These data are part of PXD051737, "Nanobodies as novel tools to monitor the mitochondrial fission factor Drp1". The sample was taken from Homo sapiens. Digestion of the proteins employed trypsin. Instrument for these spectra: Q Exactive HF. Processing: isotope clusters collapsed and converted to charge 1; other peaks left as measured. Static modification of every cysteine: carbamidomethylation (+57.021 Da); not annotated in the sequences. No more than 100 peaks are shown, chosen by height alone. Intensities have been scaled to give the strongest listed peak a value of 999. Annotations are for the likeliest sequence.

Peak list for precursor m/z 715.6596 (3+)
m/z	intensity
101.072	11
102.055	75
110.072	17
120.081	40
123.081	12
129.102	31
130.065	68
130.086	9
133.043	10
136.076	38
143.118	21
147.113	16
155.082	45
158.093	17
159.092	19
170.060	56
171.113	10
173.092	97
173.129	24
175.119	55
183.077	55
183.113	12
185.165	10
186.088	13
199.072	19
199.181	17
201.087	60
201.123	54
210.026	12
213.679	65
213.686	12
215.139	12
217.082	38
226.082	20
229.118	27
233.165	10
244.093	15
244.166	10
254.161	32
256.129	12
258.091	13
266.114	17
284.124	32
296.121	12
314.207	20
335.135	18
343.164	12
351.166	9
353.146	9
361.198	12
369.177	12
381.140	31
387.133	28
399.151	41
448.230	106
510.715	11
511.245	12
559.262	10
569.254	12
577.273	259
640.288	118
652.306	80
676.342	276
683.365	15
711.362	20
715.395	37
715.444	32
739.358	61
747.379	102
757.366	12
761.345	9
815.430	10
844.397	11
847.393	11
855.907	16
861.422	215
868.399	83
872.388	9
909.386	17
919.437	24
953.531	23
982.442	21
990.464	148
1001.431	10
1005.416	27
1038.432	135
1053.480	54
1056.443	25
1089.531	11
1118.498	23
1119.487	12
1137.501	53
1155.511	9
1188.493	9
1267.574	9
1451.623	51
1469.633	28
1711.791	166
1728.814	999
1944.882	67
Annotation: y1 +R (175.119), y2 +W (361.198), y3 +S (448.230), y4 +E (577.273), y5 +V (676.342), y6 +A (747.379), y7 +N (861.422), y8 +E (990.464), y9 +V (1089.531), y14 (1728.814), y16 +TD (1944.882), b2 +EA (201.087), b9 (1056.443), b10 +V (1155.511), b13 +ENA (1469.633), y1-NH3 (158.093), y4-H2O (559.262), y7-NH3 (844.397), y14-NH3 (1711.791), y14-H2O++ (855.907), b2-H2O (183.077), b3-H2O (284.124), b4-H2O (399.151), b6-H2O (652.306), b8-H2O (909.386), b9-H2O (1038.432), b10-H2O (1137.501), b10-H2O++ (569.254), b13-H2O (1451.623), a1 (102.055), a2 (173.092), int(AV-CO) (143.118), int(AV) (171.113), int(NA) (186.088), int(TD-H2O) (199.072), int(EV-CO) (201.123), int(TD) (217.082), int(EN-H2O) (226.082), int(EV) (229.118), int(EN) (244.093), int(PR) (254.161), int(PC) (258.091), int(VEN) (343.164), int(PCE) (387.133), int(PRPC) (511.245), int(PRPCE) (640.288), int(PRPCEV) (739.358), immonium C(cam) (133.043), immonium W (159.092)
Best match: EATDPRPCEVENAVESWR 99%
Mods: only the fixed ones
Calculated mass: 2143.9593 Da
Mass error: -1.1 ppm
Intensity explained: 77%
Bonds covered: 11 of 17
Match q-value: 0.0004
Source protein: F-actin-capping protein subunit alpha-2 (CAPZA2, P47755)
Residues: 104-121
Precursor neutral mass: 2143.957 Da
Stretches of unproven order: E1-A2, T3-D4, P5-E9